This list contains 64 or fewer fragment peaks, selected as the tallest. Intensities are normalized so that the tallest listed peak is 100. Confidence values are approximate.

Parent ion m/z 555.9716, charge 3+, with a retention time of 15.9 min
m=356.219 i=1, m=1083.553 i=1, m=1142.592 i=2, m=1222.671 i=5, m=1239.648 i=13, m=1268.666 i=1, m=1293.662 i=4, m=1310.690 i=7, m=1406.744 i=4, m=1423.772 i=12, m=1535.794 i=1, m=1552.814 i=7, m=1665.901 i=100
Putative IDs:
1. LEIAPPFRPRPC[+57.0215]GR [0.90]
Mods: carbamidomethylation on C12 | Elemental formula: C74H120N24O18S | Backbone bonds with an ion: 5 of 13 | Source protein: Protein kinase C gamma type (Prkcg, P63318) | Protein positions: 625-638 | Organism: Mus musculus | Measured neutral mass: 1664.893 Da | Stretches of unproven order: P6-R14
Peak identities:
356.219 → b3
1142.592 → y9
1239.648 → y10
1293.662 → y11-NH3
1310.690 → y11
1406.744 → y12-NH3
1423.772 → y12
1535.794 → y13-NH3
1552.814 → y13
1665.901 → precursor

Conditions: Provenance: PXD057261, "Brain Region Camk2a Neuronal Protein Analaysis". The sample derives from Mus musculus. Sample conditions: extract: BONCAT-labelled protein enrichment (DBCO beads). Enzymatic digestion was performed using trypsin. Spectrometer: timsTOF Pro.